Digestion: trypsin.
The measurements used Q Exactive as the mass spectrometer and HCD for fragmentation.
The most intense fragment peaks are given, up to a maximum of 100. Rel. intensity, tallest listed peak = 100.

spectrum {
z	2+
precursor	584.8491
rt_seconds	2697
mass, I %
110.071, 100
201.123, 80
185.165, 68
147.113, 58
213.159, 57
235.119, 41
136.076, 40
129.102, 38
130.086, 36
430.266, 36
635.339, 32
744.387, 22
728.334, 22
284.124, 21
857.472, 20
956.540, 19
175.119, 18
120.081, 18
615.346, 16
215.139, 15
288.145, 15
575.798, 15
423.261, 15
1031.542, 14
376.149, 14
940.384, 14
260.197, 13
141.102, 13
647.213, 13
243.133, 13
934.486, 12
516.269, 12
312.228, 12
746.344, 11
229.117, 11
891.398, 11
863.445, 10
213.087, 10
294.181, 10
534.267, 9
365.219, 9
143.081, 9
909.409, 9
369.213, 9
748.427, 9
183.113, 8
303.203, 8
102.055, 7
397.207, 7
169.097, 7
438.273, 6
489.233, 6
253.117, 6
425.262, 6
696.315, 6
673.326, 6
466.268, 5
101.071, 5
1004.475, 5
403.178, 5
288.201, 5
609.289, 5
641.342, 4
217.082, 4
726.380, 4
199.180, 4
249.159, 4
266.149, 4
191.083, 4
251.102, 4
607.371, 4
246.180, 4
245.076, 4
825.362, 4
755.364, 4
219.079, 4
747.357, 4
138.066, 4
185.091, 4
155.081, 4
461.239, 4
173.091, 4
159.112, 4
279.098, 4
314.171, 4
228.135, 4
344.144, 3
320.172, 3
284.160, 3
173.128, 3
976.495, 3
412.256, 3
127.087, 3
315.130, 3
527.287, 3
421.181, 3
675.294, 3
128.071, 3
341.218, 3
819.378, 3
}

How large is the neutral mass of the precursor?
1167.684 Da, calculated as (m/z − 1.00728) × 2.

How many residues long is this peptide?
11 residues long.

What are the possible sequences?
VIVIEGQPSVK (high, 99%)

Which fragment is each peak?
{"immonium Q": 101.071, "immonium E": 102.055, "y1-H2O": 129.102, "y1-NH3": 130.086, "y1": 147.113, "a2": 185.165, "b2": 213.159, "y2": 246.180, "internal-PSV-H2O": 266.149, "internal-PSV": 284.160, "b3": 312.228, "internal-EGQ": 315.130, "y4-H2O": 412.256, "y4": 430.266, "y6": 615.346, "y7-H2O": 726.380, "y7": 744.387, "y8": 857.472, "y9": 956.540}

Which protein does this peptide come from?
Protein Pixie (pix, Q9VSS1), residues 540 to 550.

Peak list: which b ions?
b2 and b3.

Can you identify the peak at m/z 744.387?
m/z 744.387 = y7; the last 7 residues (EGQPSVK), charge 1+.